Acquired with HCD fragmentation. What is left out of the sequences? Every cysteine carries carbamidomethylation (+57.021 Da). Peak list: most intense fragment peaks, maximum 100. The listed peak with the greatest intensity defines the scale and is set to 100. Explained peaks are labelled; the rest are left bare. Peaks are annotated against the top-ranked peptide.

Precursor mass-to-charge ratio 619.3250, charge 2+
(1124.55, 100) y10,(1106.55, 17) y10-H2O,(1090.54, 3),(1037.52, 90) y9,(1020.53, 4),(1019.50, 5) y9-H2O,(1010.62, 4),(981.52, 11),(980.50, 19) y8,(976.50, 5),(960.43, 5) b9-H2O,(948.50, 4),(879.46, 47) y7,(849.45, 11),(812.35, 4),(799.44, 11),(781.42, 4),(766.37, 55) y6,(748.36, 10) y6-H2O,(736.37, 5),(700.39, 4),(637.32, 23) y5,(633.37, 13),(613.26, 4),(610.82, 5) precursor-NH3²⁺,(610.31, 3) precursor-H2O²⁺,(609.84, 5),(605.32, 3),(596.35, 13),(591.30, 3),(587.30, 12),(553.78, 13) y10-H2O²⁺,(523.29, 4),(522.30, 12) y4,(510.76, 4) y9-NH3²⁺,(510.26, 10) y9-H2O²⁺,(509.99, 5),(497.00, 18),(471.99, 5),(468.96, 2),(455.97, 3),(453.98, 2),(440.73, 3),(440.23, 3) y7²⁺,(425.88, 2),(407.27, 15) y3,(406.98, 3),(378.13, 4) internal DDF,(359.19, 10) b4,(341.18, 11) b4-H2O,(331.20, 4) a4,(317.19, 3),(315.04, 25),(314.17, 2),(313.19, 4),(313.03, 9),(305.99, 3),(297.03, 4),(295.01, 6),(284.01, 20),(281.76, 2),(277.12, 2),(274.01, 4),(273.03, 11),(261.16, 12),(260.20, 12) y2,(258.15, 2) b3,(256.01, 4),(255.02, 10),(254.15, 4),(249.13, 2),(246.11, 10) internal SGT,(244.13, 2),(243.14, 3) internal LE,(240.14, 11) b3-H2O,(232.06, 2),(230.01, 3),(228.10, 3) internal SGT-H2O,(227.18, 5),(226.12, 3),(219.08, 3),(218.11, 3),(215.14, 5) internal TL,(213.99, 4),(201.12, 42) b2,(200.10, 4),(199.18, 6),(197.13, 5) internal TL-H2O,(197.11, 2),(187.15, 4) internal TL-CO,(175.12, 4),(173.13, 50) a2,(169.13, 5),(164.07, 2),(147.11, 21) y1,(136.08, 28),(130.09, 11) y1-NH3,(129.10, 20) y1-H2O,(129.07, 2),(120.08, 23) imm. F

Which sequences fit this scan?
* ISGTLEDDFLK - secure, 99%

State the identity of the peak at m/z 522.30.
m/z 522.30 is identified as y4, representing the last 4 residues (DFLK), charge 1+.

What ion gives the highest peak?
Peak m/z 1124.55 -> y10: the last 10 residues (SGTLEDDFLK), charge 1+.

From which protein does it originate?
Uncharacterized protein NKAPD1 (NKAPD1, Q6ZUT1), residues 79 to 89.